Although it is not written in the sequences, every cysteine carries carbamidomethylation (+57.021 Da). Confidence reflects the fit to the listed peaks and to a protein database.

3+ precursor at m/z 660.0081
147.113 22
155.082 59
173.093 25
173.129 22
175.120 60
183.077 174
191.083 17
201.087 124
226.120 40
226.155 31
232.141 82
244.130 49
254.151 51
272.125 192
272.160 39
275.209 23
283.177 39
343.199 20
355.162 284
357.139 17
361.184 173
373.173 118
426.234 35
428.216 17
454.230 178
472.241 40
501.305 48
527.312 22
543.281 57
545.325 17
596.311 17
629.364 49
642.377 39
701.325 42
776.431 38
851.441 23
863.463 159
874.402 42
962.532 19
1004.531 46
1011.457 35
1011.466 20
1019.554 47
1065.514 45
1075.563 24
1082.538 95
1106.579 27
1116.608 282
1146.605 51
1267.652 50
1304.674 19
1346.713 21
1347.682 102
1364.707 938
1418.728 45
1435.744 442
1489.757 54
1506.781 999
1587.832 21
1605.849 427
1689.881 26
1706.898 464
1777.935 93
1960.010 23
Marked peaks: 175.12 -> y1, 232.14 -> y2, 361.18 -> y3, 701.33 -> y7, 1082.54 -> y10, 1267.65 -> y12, 1364.71 -> y13, 1435.74 -> y14, 1506.78 -> y15, 1605.85 -> y16, 1706.90 -> y17, 1777.94 -> y18, 201.09 -> b2, 272.13 -> b3, 373.17 -> b4, 472.24 -> b5, 543.28 -> b6, 1065.51 -> y10-NH3, 1347.68 -> y13-NH3, 1418.73 -> y14-NH3, 1489.76 -> y15-NH3, 1587.83 -> y16-H2O, 1689.88 -> y17-NH3, 183.08 -> b2-H2O, 355.16 -> b4-H2O, 454.23 -> b5-H2O, 596.31 -> b7-H2O, 173.09 -> a2, 244.13 -> a3, 155.08 -> PG internal, 226.12 -> PQ internal, 226.16 -> KP internal, 254.15 -> ATV-H2O internal, 272.16 -> ATV internal, 283.18 -> PGK internal, 343.20 -> AATV internal
Proposed sequence: [+42.0106]-SAATVAAPGKPQRPGADEGR
Certainty: 0.99
Precursor mass error: -0.2 ppm; Intensity explained: 83%; Cleavages seen: 12 of 19; Source protein: Transport permease protein (drrB6, A0ABY3Z862); Precursor neutral mass: 1977.002 Da; Order not fixed by the main ion series: S1-A2, G9-K10, P11-R13, P14-D17

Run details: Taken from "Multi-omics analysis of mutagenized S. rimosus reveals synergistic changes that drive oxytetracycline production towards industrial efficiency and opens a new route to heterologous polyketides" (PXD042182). Origin (species): Streptomyces rimosus subsp. rimosus. The sample: material: cells. The proteins underwent trypsin digestion. The measurements were made on Q Exactive HF. Peaks come from MaxQuant's processed lists, in which most multiply charged fragments are given as 1+.